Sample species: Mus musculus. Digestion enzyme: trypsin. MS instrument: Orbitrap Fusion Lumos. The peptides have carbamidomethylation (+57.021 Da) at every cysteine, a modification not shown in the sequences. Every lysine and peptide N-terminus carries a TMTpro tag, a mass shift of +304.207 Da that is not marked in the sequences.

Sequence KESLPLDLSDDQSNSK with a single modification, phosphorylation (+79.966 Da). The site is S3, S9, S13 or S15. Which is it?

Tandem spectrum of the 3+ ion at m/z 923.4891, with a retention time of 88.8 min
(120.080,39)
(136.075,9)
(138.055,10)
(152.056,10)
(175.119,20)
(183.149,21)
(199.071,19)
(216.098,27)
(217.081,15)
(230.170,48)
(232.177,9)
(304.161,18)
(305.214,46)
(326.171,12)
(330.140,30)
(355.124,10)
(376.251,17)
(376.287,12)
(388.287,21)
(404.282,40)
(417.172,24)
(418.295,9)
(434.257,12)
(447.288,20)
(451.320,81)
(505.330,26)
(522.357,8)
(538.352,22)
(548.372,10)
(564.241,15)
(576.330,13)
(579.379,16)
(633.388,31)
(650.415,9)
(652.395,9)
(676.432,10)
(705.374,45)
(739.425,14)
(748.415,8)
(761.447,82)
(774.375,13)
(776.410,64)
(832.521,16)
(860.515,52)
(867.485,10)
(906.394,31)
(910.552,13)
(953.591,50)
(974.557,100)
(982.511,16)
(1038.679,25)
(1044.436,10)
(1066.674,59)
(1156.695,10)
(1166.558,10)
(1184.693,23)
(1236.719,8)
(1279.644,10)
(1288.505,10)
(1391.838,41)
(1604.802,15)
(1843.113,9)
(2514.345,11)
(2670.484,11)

The ions y4 at 739.425, y5 at 867.485 and y6 at 982.511 fit S9 and not S13. A modification at S9 accounts for b3 at 953.591, b4 at 1066.674 and b7 at 1391.838, whereas one at S3 does not. The assignment to S9 agrees with y2 at 538.352, y4 at 739.425 and y6 at 982.511, while the assignment to S15 does not. The residue carrying it is S9: KESLPLDLS[Phospho]DDQSNSK.

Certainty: 99%
Peak labels:
ion	m/z
y1	451.320
y2	538.352
y3	652.395
y4	739.425
y5	867.485
y6	982.511
b3	953.591
b4	1066.674
b7	1391.838
y8-H3PO4	1166.558
y9-H3PO4	1279.644
y12-H3PO4	1604.802
a4	1038.679
internal-PLD	326.171
internal-QSN	330.140
internal-QSNS	417.172
intact tag	305.214